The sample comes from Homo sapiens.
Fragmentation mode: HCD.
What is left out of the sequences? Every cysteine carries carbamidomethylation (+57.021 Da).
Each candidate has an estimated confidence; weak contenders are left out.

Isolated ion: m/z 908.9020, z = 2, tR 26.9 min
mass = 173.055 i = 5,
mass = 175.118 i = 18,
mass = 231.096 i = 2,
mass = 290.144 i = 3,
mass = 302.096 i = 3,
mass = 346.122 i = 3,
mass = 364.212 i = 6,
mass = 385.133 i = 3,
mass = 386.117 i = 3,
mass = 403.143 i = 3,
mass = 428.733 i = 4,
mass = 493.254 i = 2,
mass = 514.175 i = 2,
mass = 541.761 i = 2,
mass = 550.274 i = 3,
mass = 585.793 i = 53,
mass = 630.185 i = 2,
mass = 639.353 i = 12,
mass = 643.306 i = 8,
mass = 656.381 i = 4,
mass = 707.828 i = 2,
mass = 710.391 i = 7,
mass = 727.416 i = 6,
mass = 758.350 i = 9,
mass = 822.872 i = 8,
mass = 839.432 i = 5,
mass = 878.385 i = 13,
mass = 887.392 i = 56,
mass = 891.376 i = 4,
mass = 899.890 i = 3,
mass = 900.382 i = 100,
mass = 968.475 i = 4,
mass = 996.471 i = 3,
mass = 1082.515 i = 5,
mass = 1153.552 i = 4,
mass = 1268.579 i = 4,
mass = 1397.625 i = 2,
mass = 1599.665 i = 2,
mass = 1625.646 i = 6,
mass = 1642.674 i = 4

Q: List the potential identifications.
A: (+43.01)-EETEDANEEAPLRDR
Confidence: 0.99

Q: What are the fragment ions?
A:
b1 173.055
y1 175.118
int. ET 231.096
y2 290.144
b2 302.096
int. TED 346.122
b3-H2O 385.133
b3 403.143
y7^2 428.733
y8^2 493.254
b4-H2O 514.175
y9-NH3^2 541.761
y9^2 550.274
y10^2 585.793
y5-NH3 639.353
y11^2 643.306
y5 656.381
y12^2 707.828
y6-NH3 710.391
y6 727.416
y13^2 758.350
y14^2 822.872
y7-NH3 839.432
p-H2O^2 899.890
p-NH3^2 900.382
y8-NH3 968.475
y9-NH3 1082.515
y10-NH3 1153.552
y11-NH3 1268.579
y12-NH3 1397.625
b14-NH3 1625.646
b14 1642.674

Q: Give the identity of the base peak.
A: Peak m/z 900.382 -> p-NH3^2: the whole peptide after loss of ammonia.

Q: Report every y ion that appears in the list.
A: y1, y2, y5, y6, y7, y8, y9, y10, y11, y12, y13 and y14.

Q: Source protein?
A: Sarcalumenin (SRL, Q86TD4), residues 21 to 35.